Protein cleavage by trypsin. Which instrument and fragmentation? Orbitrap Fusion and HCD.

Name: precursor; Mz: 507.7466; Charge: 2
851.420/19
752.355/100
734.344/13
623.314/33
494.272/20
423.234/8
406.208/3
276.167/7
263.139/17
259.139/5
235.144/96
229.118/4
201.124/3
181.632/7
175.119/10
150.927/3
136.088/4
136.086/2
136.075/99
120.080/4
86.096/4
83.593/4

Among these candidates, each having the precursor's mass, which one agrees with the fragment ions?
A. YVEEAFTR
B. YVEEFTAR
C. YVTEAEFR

A, namely YVEEAFTR. b and y ions with a match: 8 for A, 6 for B and 4 for C.

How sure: confident, 99%
Fragment ions:
* 175.119 = y1+
* 276.167 = y2+
* 423.234 = y3+
* 494.272 = y4+
* 623.314 = y5+
* 752.355 = y6+
* 851.420 = y7+
* 263.139 = b2+
* 259.139 = y2-NH3+
* 406.208 = y3-NH3+
* 734.344 = y6-H2O+
* 235.144 = a2+
* 201.124 = int. VE-CO
* 229.118 = int. VE
* 120.080 = imm(F)
* 136.075 = imm(Y)